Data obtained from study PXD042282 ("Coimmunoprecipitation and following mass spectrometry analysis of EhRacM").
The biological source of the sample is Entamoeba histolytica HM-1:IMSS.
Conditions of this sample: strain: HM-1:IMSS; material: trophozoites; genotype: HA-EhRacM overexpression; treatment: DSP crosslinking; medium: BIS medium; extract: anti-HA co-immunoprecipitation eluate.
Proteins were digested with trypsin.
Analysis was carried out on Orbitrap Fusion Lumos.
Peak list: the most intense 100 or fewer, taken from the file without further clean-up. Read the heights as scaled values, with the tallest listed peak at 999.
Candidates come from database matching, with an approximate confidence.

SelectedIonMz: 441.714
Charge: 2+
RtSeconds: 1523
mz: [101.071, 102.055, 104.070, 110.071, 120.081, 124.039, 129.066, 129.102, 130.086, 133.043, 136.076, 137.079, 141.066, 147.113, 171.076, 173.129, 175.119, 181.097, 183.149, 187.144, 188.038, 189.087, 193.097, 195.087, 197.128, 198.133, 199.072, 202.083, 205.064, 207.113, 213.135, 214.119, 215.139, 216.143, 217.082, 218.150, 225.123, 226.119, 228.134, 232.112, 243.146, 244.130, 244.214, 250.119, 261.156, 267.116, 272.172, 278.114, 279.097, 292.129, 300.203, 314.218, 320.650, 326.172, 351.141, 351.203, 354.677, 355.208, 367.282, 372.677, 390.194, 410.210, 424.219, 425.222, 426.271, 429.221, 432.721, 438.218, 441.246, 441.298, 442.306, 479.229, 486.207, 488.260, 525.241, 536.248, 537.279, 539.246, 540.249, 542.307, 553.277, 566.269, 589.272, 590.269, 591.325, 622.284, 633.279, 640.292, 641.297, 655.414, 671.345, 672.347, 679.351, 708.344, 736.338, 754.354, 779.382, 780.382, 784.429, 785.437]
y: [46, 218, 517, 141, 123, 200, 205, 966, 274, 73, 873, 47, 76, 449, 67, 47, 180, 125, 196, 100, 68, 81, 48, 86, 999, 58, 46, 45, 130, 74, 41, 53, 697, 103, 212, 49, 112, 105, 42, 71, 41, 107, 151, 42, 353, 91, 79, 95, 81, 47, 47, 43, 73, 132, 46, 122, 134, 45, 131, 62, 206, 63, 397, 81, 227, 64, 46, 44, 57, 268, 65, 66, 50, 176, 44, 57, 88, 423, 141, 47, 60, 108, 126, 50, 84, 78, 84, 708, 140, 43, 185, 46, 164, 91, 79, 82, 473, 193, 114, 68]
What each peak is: 147.113 y1 +K; 261.156 y2 +N; 424.219 y3 +Y; 539.246 y4 +D; 640.292 y5 +T; 320.650 y5^2+; 129.102 y1-H2O; 130.086 y1-NH3; 243.146 y2-H2O; 244.130 y2-NH3; 225.123 b2-H2O; 326.172 b3-H2O; 102.055 a1; 215.139 a2; 136.076 imm. Y; 137.079 imm. Y isotope; 216.143 a2 isotope; 425.222 y3 isotope; 540.249 y4 isotope; 641.297 y5 isotope
Possible identities:
* EITDYNK, 99%
PTMs: none
Chemical formula: C38H59N9O15
Calculated mass: 881.4131 Da
Cleavages seen: 5 of 6
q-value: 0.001
Protein: dihydropyrimidine dehydrogenase (NADP(+)) (EHI_012980, C4LX69)
Organism: Entamoeba histolytica
Measured neutral mass: 881.413 Da